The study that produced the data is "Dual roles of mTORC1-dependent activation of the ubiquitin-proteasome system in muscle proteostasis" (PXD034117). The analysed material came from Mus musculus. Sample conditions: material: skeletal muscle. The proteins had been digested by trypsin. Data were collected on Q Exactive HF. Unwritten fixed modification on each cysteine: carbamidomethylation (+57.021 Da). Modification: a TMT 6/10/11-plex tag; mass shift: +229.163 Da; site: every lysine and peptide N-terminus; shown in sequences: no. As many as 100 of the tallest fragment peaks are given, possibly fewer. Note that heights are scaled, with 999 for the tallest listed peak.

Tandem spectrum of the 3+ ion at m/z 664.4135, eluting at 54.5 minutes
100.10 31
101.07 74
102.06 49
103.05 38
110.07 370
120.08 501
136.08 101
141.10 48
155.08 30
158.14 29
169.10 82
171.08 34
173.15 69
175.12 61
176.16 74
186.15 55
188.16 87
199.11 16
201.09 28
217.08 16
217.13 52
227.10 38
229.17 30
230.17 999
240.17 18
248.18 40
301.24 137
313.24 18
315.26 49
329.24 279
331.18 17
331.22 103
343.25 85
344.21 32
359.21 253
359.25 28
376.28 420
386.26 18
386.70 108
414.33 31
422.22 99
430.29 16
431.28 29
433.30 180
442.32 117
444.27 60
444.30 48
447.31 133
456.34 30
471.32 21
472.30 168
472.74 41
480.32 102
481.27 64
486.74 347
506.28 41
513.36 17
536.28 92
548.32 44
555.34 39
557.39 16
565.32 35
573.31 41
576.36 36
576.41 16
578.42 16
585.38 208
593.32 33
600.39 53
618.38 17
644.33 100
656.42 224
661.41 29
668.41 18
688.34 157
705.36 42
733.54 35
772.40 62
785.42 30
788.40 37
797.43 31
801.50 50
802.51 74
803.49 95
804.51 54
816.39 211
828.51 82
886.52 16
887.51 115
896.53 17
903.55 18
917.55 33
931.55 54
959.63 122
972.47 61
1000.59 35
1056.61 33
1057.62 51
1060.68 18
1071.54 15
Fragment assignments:
- 230.17: whole tag
- 120.08: F immonium
- 376.28: y1
- 359.21: b1
- 656.42: b4
- 585.38: b3
- 472.30: b2
- 959.63: y4
- 331.22: a1
- 480.32: y4++
- 803.49: b5
- 101.07: Q immonium
- 931.55: b6
- 102.06: E immonium
- 444.30: a2
- 733.54: y2
- 359.25: y1-NH3
- 471.32: y4-H2O++
- 903.55: a6
- 668.41: y7++
- 1060.68: y5
- 557.39: a3
Candidate: ELLAFQTPEKK, probability 99%
Calculated monoisotopic mass: 1990.2071 Da; Mass error: +5.8 ppm; Share of listed intensity explained: 41%; Bonds covered: 9 of 10; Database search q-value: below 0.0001; Protein: Ubiquitin carboxyl-terminal hydrolase 9X (Usp9x, P70398); Protein positions: 1436-1446; Taxon: Mus musculus; Precursor neutral mass: 1990.219 Da; Stretches of unproven order: P8-E9